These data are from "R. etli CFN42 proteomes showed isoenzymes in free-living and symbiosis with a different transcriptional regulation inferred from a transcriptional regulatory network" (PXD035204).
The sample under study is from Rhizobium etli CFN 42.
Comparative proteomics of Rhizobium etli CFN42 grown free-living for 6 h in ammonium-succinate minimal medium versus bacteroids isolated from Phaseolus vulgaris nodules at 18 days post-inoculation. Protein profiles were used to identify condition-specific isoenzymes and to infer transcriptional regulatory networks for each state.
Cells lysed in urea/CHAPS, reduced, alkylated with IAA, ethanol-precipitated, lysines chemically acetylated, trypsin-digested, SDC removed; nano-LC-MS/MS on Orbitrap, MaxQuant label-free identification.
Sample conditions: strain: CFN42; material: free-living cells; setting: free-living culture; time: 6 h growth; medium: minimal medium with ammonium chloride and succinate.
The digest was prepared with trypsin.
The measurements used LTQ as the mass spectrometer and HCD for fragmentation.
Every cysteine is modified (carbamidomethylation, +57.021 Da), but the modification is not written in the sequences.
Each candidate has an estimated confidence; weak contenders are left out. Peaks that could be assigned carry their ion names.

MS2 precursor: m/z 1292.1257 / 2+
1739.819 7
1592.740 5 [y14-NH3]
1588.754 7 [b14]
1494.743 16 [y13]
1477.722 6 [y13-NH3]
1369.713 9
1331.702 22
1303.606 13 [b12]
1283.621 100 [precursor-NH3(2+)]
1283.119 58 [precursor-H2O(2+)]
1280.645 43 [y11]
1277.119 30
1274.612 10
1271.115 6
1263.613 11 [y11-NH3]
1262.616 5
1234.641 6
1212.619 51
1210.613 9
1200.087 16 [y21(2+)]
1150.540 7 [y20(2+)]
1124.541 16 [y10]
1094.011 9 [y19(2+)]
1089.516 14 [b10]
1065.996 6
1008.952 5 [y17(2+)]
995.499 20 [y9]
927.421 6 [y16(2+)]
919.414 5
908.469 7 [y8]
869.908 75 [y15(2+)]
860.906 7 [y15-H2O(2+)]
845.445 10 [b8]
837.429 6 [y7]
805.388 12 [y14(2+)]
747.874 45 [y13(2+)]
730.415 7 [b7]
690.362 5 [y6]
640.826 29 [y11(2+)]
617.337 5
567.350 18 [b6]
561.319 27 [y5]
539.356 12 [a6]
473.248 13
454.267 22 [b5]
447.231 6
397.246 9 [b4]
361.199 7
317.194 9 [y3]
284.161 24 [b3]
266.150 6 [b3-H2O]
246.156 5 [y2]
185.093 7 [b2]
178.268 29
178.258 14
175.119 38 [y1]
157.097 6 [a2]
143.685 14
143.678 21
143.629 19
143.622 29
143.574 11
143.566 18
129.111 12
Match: SPVLGIYDEDVDRESAFEMLAAR, confident
Modifications: none | Theoretical neutral mass: 2582.2323 Da | Intensity explained: 67% | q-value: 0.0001 | Source protein: ATP-binding protein (RHE_CH01181, Q2KB00) | Residues: 410-432 | Species: Rhizobium etli | Precursor neutral mass: 2582.237 Da